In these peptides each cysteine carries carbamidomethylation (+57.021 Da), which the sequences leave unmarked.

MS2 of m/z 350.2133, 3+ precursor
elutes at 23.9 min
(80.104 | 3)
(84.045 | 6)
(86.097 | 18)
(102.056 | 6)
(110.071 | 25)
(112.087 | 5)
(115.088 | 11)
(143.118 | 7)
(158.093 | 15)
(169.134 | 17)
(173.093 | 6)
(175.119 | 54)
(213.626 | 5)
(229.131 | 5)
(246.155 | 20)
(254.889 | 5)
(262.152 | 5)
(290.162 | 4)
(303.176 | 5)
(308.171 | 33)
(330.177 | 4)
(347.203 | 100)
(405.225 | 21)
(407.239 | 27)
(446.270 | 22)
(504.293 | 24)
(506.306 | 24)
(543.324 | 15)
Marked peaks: y1 175.119, y2 246.155, y3 347.203, y4 446.270, y5 543.324, b3 308.171, b4 407.239, b5 506.306, y1-NH3 158.093, y2-NH3 229.131, y3-NH3 330.177, b3-H2O 290.162, a2 143.118, int TA 173.093, imm(L/I) 86.097, imm(H) 110.071, imm(R-NH3) 112.087
Suggested sequence: GIHVVPVTAR
ID confidence: confident, 99%
Close rivals: none
Modified residues: none
Chemical formula: C47H81N15O12
Monoisotopic mass: 1047.6189 Da
Explained intensity: 78%
Cleavages seen: 7 of 9
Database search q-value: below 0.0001
Precursor neutral mass: 1047.618 Da

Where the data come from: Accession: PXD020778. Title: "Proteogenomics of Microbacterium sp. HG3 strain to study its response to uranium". Sample: Microbacterium sp. Experimental condition: strain: HG3. The proteins had been digested by trypsin. Mass spectrometer: Q Exactive HF.